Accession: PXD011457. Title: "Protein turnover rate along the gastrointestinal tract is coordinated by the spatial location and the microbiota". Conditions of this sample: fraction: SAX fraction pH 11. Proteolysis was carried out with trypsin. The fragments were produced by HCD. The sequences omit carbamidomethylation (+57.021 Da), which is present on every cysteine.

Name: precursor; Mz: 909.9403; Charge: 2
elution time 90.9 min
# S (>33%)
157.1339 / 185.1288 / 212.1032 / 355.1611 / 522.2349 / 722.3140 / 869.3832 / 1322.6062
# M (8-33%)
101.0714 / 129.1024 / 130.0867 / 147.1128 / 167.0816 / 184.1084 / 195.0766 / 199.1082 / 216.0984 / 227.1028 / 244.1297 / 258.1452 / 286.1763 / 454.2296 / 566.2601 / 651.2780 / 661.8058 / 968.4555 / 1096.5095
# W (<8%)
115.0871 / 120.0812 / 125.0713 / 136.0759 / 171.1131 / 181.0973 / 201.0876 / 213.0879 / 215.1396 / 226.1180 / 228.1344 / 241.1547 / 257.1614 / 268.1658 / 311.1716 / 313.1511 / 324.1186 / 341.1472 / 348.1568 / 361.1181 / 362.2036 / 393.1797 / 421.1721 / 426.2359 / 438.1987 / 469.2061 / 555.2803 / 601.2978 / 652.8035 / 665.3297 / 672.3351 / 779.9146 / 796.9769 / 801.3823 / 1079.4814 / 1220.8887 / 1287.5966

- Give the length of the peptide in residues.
  Peptide length = 16 residues.

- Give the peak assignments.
  147.1128: y1 +K
362.2036: y3 +SQ
522.2349: y4 +C
651.2780: y5 +E
722.3140: y6 +A
869.3832: y7 +F
968.4555: y8 +V
1096.5095: y9 +Q
1322.6062: y11 +PE
661.8058: y11²⁺
185.1288: b2 +AI
286.1763: b3 +T
129.1024: y1-H2O
130.0867: y1-NH3
257.1614: y2-H2O
258.1452: y2-NH3
1079.4814: y9-NH3
652.8035: y11-H2O²⁺
268.1658: b3-H2O
157.1339: a2
171.1131: internal TP-CO
181.0973: internal TP-H2O
184.1084: internal PN-CO
199.1082: internal TP
201.0876: internal AE
212.1032: internal PN
215.1396: internal IT
216.0984: internal SQ
227.1028: internal PE
228.1344: internal QV
313.1511: internal TPN
341.1472: internal NPE
348.1568: internal FAE
355.1611: internal PEQ
361.1181: internal AEC
426.2359: internal ITPN
438.1987: internal PNPE
454.2296: internal PEQV
469.2061: internal NPEQ
566.2601: internal PNPEQ
601.2978: internal PEQVF
665.3297: internal PNPEQV
672.3351: internal PEQVFA
101.0714: imm. Q
120.0812: imm. F

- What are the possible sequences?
  1. AITPNPEQVFAECSQK: firm, 99%

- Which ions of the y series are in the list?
  y1, y3, y4, y5, y6, y7, y8, y9 and y11.

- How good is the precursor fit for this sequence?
  The computed m/z is 909.9382; the error is therefore +2.3 ppm.

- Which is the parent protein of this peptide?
  Zinc finger ZZ-type and EF-hand domain-containing protein 1 (Zzef1, Q5SSH7), residues 2064 to 2079.

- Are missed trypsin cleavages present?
  None were missed.